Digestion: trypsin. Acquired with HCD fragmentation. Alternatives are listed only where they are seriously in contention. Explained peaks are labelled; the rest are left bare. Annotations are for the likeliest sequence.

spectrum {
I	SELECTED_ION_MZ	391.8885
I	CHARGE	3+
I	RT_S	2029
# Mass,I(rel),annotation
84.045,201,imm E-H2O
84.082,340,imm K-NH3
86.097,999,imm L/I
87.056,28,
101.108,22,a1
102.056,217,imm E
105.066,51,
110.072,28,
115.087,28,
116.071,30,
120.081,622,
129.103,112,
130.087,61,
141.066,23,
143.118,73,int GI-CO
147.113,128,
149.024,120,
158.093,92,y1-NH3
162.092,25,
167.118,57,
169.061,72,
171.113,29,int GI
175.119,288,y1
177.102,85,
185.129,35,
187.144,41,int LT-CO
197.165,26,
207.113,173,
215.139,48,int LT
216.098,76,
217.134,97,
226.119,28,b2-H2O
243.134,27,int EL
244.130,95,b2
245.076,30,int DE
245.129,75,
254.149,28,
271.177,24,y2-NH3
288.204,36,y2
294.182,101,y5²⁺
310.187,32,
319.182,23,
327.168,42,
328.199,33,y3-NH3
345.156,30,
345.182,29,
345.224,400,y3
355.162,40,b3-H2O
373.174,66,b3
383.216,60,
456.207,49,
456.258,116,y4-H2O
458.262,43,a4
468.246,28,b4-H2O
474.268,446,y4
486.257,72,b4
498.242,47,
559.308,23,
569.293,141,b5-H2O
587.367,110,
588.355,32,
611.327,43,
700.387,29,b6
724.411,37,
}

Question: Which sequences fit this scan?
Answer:
1) KDELTLEGIR (0.99)

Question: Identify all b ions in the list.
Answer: b2, b3, b4 and b6.

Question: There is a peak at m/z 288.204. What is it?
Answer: Ion: y2. m/z: 288.204. Corresponds to the last 2 residues (IR), charge 1+.